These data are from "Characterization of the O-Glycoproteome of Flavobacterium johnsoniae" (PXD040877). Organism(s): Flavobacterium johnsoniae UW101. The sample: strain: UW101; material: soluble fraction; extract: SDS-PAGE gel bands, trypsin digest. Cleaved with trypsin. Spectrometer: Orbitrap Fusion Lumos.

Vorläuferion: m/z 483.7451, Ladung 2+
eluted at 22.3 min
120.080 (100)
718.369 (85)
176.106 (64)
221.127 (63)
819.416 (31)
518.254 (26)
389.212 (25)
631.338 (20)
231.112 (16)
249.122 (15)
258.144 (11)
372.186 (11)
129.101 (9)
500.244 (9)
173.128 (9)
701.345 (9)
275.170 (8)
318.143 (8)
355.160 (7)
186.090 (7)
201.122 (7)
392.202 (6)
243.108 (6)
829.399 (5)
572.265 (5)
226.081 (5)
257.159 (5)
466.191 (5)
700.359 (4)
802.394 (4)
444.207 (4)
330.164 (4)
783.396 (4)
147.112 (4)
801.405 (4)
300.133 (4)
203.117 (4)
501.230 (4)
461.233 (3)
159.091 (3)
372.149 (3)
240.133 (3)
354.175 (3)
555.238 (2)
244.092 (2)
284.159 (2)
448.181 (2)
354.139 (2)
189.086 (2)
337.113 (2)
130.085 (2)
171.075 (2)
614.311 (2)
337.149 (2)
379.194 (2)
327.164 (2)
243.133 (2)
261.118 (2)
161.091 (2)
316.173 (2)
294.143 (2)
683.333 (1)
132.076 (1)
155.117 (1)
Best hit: FTSLENQK
Conf.: 99%
PTMs: none
Calculated mass: 965.4818 Da
Precursor mass error: -6.4 ppm
Matched intensity: 78%
Bonds covered: 7 of 7
Protein's organism: Flavobacterium johnsoniae
Observed mass: 965.476 Da
Stretches of unproven order: none
Peak annotations:
y1	147.112
y2	275.170
y3	389.212
y4	518.254
y5	631.338
y5++	316.173
y6	718.369
y7	819.416
b2	249.122
y1-H2O	129.101
y1-NH3	130.085
y2-H2O	257.159
y2-NH3	258.144
y3-NH3	372.186
y4-H2O	500.244
y4-NH3	501.230
y5-NH3	614.311
y6-H2O	700.359
y6-NH3	701.345
y7-H2O	801.405
y7-NH3	802.394
b2-H2O	231.112
b3-H2O	318.143
a2	221.127
int(TS-CO)	161.091
int(TS-H2O)	171.075
int(SL-CO)	173.128
int(TS)	189.086
int(SL)	201.122
int(EN-H2O)	226.081
int(NQ)	243.108
int(LE)	243.133
int(EN)	244.092
int(SLE)	330.164
int(ENQ-H2O)	354.139
int(ENQ)	372.149
int(SLEN)	444.207
immonium F	120.080